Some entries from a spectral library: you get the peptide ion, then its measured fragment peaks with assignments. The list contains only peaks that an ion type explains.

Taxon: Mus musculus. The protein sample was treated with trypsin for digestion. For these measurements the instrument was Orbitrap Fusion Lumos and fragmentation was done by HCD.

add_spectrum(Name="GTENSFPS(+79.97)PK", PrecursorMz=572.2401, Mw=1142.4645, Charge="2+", data={120.080: (19, "imm. F"), 129.102: (100, "y_1-H2O"), 130.086: (12, "y_1-NH3"), 131.081: (27, "a_2"), 141.066: (32, "b_2-H2O"), 147.113: (31, "y_1"), 159.076: (23, "b_2"), 226.156: (21, "y_2-H2O"), 244.165: (60, "y_2"), 270.108: (16, "b_3-H2O"), 313.187: (12, "y_3-H3PO4"), 410.241: (87, "y_4-H3PO4"), 508.217: (53, "y_4"), 644.339: (23, "y_6-H3PO4"), 655.289: (22, "y_5"), 742.319: (23, "y_6"), 758.385: (23, "y_7-H3PO4"), 839.326: (12, "y_7-NH3"), 856.364: (34, "y_7"), 887.426: (12, "y_8-H3PO4"), 967.389: (11, "y_8-H2O")})
Probability correct: 99%

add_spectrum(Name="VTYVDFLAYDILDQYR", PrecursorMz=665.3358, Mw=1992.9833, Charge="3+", data={173.128: (16, "a_2"), 175.118: (22, "y_1"), 201.123: (37, "b_2"), 207.112: (13, "internal-AY-CO"), 229.118: (10, "internal-DI"), 235.108: (6, "internal-AY"), 237.122: (4, "internal-TY-CO"), 244.094: (5, "internal-DQ"), 261.161: (8, "internal-FL"), 263.101: (8, "internal-DF"), 265.117: (5, "internal-TY"), 279.097: (21, "internal-YD"), 321.156: (7, "y_2-NH3"), 338.181: (13, "y_2"), 346.177: (14, "b_3-H2O"), 350.135: (15, "internal-AYD"), 362.173: (5, "internal-VDF"), 364.186: (10, "b_3"), 376.186: (10, "internal-DFL"), 378.165: (10, "internal-YVD"), 447.222: (5, "internal-DFLA"), 448.227: (5, "y_3-H2O"), 449.213: (8, "y_3-NH3"), 466.241: (53, "y_3"), 479.213: (8, "internal-TYVD"), 564.242: (7, "y_4-NH3"), 578.283: (8, "b_5"), 581.268: (73, "y_4"), 677.329: (5, "y_5-NH3"), 694.350: (100, "y_5"), 707.340: (7, "b_6-H2O"), 725.355: (15, "b_6"), 807.434: (43, "y_6"), 838.429: (8, "b_7"), 922.459: (51, "y_7"), 1085.520: (22, "y_8"), 1156.556: (16, "y_9")})
Probability correct: 99%

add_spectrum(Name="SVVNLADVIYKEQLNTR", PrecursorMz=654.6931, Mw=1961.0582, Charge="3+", data={159.112: (100, "a_2"), 169.099: (8, "b_2-H2O"), 175.119: (13, "y_1"), 187.107: (48, "b_2"), 214.119: (18, "internal-VN"), 228.133: (13, "internal-NL"), 292.166: (12, "internal-YK"), 300.158: (9, "internal-LAD"), 526.290: (11, "y_8 2+"), 631.356: (17, "y_5"), 689.874: (22, "y_11 2+"), 725.389: (26, "y_12 2+"), 760.390: (23, "y_6"), 781.931: (18, "y_13 2+"), 782.427: (20, "y_13 2+ 13C"), 838.950: (22, "y_14 2+"), 888.486: (77, "y_7"), 1051.549: (64, "y_8"), 1164.636: (34, "y_9"), 1378.733: (20, "y_11")})
Probability correct: 99%

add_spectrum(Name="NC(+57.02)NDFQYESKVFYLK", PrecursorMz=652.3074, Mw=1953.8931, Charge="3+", data={258.053: (25, "b_2-NH3"), 260.197: (61, "y_2"), 275.081: (66, "b_2"), 372.100: (27, "b_3-NH3"), 423.259: (42, "y_3"), 442.766: (40, "y_7 2+"), 570.328: (78, "y_4"), 588.823: (70, "y_9 2+"), 643.836: (28, "y_10-H2O 2+"), 644.334: (100, "y_10-NH3 2+"), 669.400: (33, "y_5"), 726.382: (44, "y_11 2+"), 783.888: (42, "y_12 2+"), 884.519: (77, "y_7"), 1176.630: (88, "y_9")})
Probability correct: 99%